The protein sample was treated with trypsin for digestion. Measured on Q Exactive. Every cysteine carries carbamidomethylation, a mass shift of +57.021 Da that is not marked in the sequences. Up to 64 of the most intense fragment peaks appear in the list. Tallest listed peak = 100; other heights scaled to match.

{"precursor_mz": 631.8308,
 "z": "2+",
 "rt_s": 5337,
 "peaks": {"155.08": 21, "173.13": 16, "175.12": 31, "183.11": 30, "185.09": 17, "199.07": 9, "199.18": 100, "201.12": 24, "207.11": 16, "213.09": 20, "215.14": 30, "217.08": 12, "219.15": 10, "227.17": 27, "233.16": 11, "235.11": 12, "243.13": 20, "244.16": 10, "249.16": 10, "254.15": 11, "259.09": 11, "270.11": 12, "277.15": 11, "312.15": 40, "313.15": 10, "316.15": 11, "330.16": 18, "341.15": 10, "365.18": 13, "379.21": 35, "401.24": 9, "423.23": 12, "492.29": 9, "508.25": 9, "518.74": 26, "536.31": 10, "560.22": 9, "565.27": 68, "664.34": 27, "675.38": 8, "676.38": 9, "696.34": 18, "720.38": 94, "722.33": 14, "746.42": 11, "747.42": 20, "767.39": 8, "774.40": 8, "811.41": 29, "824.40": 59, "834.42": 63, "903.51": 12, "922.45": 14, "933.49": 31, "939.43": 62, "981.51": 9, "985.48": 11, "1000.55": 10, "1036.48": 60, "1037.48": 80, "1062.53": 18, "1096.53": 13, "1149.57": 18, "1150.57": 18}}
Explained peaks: 199.18 a2, 939.43 y8, 1036.48 y9, 824.40 y7, 175.12 y1, 227.17 b2, 518.74 y9^2+, 1150.57 y10 M+1, 696.34 y5, 1149.57 y10, 270.11 PDG internal, 423.23 y3, 341.15 PDGA internal, 536.31 y4, 767.39 y6
Best match: LLPDGACLFTR [0.99]
Error: -1.5 ppm
Matched intensity: 32%
Cleavages seen: 9 of 10
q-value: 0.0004
Precursor neutral mass: 1261.647 Da
Residues the ladder does not order: F9-T10